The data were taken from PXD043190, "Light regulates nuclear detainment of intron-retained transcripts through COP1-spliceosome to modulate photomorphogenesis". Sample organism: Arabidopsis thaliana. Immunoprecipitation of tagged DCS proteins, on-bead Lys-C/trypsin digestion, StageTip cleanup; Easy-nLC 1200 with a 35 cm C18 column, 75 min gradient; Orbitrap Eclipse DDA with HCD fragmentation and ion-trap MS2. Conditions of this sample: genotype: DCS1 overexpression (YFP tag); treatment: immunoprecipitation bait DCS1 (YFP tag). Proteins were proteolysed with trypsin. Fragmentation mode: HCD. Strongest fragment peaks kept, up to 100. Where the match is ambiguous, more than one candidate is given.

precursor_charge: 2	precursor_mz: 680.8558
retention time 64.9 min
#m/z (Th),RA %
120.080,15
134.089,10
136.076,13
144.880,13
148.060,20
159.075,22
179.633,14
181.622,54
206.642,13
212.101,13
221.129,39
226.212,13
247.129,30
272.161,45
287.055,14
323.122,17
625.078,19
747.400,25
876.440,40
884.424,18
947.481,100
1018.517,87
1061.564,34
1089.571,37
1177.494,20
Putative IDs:
* SALAAAEETAISAR [strong]
Formula: C56H97N17O22
Precursor error: -1.7 ppm
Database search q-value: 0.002
Identified fragments:
| m/z | ion |
|---|---|
| 747.400 | y7 |
| 876.440 | y8 |
| 947.481 | y9 |
| 1018.517 | y10 |
| 159.075 | b2 |
| 272.161 | b3 |